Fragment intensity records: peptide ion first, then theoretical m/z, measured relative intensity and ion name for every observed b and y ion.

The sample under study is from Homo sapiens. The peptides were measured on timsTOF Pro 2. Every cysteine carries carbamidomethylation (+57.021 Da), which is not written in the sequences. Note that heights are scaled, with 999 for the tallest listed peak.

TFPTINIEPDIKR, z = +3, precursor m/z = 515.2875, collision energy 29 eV
-----
1198.679, 345 = y10
1097.631, 277 = y9
984.547, 223 = y8
916.477, 431 = b8
870.504, 527 = y7
757.420, 440 = y6
674.351, 667 = b6
648.370, 854 = y11 2+
628.378, 999 = y5
599.843, 659 = y10 2+
560.308, 286 = b5
549.319, 667 = y9 2+
531.325, 340 = y4
492.777, 504 = y8 2+
416.298, 763 = y3
314.692, 722 = y5 2+
-----

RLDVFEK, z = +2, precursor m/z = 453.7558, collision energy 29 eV
-----
760.399, 999 = b6
750.403, 277 = y6
631.356, 897 = b5
522.292, 218 = y4
484.288, 350 = b4
423.224, 270 = y3
385.219, 524 = b3
-----

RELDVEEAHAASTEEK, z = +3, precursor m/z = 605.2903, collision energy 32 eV
-----
943.448, 76 = y9
942.453, 884 = b8
872.411, 579 = y8
769.858, 999 = b14 2+
742.373, 897 = b6
735.352, 592 = y7
664.315, 611 = y6
611.297, 955 = b11 2+
575.778, 955 = b10 2+
540.259, 356 = b9 2+
514.262, 687 = b4
371.690, 598 = b6 2+
-----

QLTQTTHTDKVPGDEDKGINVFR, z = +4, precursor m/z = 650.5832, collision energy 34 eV
-----
1346.670, 526 = y12
1249.617, 375 = y11
1065.035, 877 = y19 2+
1026.485, 634 = b9
895.458, 468 = y16 2+
833.499, 624 = y7
810.410, 395 = b7
787.420, 322 = y14 2+
723.373, 492 = y13 2+
705.404, 580 = y6
673.839, 999 = y12 2+
648.383, 770 = y5
625.312, 678 = y11 2+
535.299, 604 = y4
417.253, 765 = y7 2+
322.187, 648 = y2
-----

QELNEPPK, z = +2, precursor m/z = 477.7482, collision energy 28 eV
-----
826.430, 92 = y7
697.388, 369 = y6
614.278, 333 = b5
584.304, 465 = y5
470.261, 80 = y4
341.218, 999 = y3
-----

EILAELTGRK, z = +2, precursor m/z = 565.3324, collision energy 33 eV
-----
1000.615, 437 = y9
983.552, 422 = b9
887.531, 865 = y8
774.447, 999 = y7
703.410, 681 = y6
669.382, 418 = b6
574.367, 507 = y5
556.298, 428 = b5
461.283, 70 = y4
427.255, 726 = b4
360.235, 611 = y3
356.218, 691 = b3
243.134, 879 = b2
-----

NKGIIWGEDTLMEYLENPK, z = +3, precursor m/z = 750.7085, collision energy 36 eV
-----
1538.704, 330 = y13
1352.640, 537 = y11
1227.637, 300 = b11
1136.566, 552 = y9
1114.553, 207 = b10
1068.538, 484 = y18 2+
1023.482, 225 = y8
1013.505, 300 = b9
1004.490, 229 = y17 2+
975.979, 447 = y16 2+
898.478, 458 = b8
892.441, 500 = y7
882.437, 683 = b15 2+
769.436, 304 = b7
763.398, 270 = y6
712.414, 466 = b6
619.310, 642 = y10 2+
614.322, 999 = b11 2+
600.335, 774 = y5
526.335, 383 = b5
512.244, 424 = y8 2+
487.251, 417 = y4
413.251, 330 = b4
358.208, 300 = y3
300.671, 642 = y5 2+
-----

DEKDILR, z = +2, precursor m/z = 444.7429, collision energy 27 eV
-----
773.452, 231 = y6
714.367, 484 = b6
644.409, 287 = y5
516.314, 999 = y4
488.199, 442 = b4
401.287, 373 = y3
288.203, 276 = y2
-----

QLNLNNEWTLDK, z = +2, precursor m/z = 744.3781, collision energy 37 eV
-----
1246.606, 779 = y10
1132.563, 553 = y9
1019.479, 463 = y8
905.436, 220 = y7
791.393, 547 = y6
697.363, 999 = b6
375.224, 593 = y3
356.193, 931 = b3
262.140, 666 = y2
-----

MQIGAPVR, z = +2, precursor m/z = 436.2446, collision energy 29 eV
-----
740.441, 152 = y7
612.383, 999 = y6
499.299, 839 = y5
442.277, 152 = y4
373.190, 274 = b3
371.240, 340 = y3
274.187, 177 = y2
260.106, 340 = b2
-----

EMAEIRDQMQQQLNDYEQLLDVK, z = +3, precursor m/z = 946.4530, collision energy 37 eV
-----
1488.657, 512 = b12
1477.753, 220 = y12
1360.598, 280 = b11
1349.695, 192 = y11
1346.123, 368 = b22 2+
1289.134, 503 = y21 2+
1253.616, 619 = y20 2+
1239.075, 400 = b20 2+
1236.611, 332 = y10
1232.540, 451 = b10
1189.094, 436 = y19 2+
1182.533, 480 = b19 2+
1132.552, 507 = y18 2+
1125.991, 639 = b18 2+
1122.568, 100 = y9
1104.481, 456 = b9
1061.962, 527 = b17 2+
1007.541, 636 = y8
997.441, 783 = b16 2+
973.441, 368 = b8
915.909, 384 = b15 2+
844.477, 268 = y7
803.410, 488 = y13 2+
801.374, 567 = b13 2+
744.832, 519 = b12 2+
730.355, 328 = b6
715.435, 160 = y6
680.803, 999 = b11 2+
675.351, 476 = y11 2+
618.809, 539 = y10 2+
616.774, 480 = b10 2+
587.376, 332 = y5
474.292, 859 = y4
461.170, 556 = b4
361.208, 603 = y3
-----

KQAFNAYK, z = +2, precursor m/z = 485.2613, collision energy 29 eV
-----
841.420, 999 = y7
823.410, 556 = b7
713.362, 905 = y6
660.346, 507 = b6
642.325, 630 = y5
589.309, 448 = b5
495.256, 620 = y4
475.266, 640 = b4
310.176, 492 = y2
-----